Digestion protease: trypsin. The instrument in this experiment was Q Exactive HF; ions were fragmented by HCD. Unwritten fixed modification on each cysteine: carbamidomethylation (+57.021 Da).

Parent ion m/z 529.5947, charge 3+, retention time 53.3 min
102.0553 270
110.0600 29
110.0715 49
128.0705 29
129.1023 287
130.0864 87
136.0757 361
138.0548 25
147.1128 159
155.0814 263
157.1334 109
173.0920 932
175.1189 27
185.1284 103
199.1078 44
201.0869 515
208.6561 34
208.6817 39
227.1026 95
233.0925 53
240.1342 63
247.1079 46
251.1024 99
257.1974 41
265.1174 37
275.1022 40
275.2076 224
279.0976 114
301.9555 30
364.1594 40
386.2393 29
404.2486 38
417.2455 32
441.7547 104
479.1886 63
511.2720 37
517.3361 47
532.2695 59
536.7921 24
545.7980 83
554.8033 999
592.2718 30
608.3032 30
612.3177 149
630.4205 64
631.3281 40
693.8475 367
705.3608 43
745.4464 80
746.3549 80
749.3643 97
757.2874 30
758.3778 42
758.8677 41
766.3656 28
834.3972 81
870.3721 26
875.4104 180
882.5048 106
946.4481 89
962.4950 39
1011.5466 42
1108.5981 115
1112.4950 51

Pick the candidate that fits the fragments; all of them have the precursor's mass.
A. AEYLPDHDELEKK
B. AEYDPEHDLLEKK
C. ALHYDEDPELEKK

Choice B, AEYDPEHDLLEKK.

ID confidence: almost certain, 99%
Assignments:
mz,ion
147.1128,y1
275.2076,y2
404.2486,y3
517.3361,y4
630.4205,y5
745.4464,y6
882.5048,y7
441.7547,y7(2+)
1011.5466,y8
1108.5981,y9
554.8033,y9(2+)
612.3177,y10(2+)
693.8475,y11(2+)
758.3778,y12(2+)
201.0869,b2
592.2718,b10(2+)
129.1023,y1-H2O
130.0864,y1-NH3
257.1974,y2-H2O
386.2393,y3-H2O
545.7980,y9-H2O(2+)
749.3643,y12-H2O(2+)
173.0920,a2
199.1078,PE-CO internal
227.1026,PE internal
251.1024,YD-CO internal
279.0976,YD internal
364.1594,PEH internal
479.1886,DPEH internal
705.3608,PEHDLL internal
102.0553,Imm-E
110.0715,Imm-H
136.0757,Imm-Y